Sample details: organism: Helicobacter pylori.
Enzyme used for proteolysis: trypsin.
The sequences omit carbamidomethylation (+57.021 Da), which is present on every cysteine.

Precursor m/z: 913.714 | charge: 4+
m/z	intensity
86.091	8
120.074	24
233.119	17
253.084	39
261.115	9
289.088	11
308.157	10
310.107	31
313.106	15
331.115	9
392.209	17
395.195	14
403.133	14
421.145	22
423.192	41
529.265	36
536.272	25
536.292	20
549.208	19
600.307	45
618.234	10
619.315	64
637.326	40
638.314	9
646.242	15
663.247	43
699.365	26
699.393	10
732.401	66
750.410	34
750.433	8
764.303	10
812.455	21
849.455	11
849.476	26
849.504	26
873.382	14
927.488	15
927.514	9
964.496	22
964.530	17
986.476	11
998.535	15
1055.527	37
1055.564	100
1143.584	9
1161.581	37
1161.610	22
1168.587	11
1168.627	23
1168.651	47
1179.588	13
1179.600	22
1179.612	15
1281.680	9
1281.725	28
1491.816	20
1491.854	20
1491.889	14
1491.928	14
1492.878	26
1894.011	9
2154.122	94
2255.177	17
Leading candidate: DHGLLTIVDNTFATPYCQNPLLLGADIVAHSGTK (99%)
Modifications: only the fixed ones
Elemental formula: C162H255N43O51S
Matched intensity: 57%
Precursor neutral mass: 3650.827 Da
Order not shown by the fragments: H2-L4, N10-T11, F12-A13, P15-Y16, C17-N19, P20-L21, S31-K34
Annotation:
86.091	8	unknown
120.074	24	unknown
233.119	17	unknown
253.084	39	unknown
261.115	9	unknown
289.088	11	unknown
308.157	10	unknown
310.107	31	unknown
313.106	15	unknown
331.115	9	unknown
392.209	17	y4
395.195	14	unknown
403.133	14	unknown
421.145	22	unknown
423.192	41	b4
529.265	36	y5
536.272	25	unknown
536.292	20	b5
549.208	19	PYCQ internal
600.307	45	y6
618.234	10	unknown
619.315	64	b6-H2O
637.326	40	b6
638.314	9	unknown
646.242	15	unknown
663.247	43	unknown
699.365	26	y7
699.393	10	unknown
732.401	66	b7-H2O
750.410	34	b7
750.433	8	unknown
764.303	10	unknown
812.455	21	y8
849.455	11	unknown
849.476	26	b8
849.504	26	unknown
873.382	14	unknown
927.488	15	y9
927.514	9	unknown
964.496	22	b9
964.530	17	unknown
986.476	11	unknown
998.535	15	y10
1055.527	37	unknown
1055.564	100	y11
1143.584	9	unknown
1161.581	37	b11-H2O
1161.610	22	unknown
1168.587	11	unknown
1168.627	23	y12
1168.651	47	unknown
1179.588	13	unknown
1179.600	22	b11
1179.612	15	y33+++
1281.680	9	unknown
1281.725	28	y13
1491.816	20	unknown
1491.854	20	y15
1491.889	14	unknown
1491.928	14	unknown
1492.878	26	unknown
1894.011	9	y18
2154.122	94	y20
2255.177	17	y21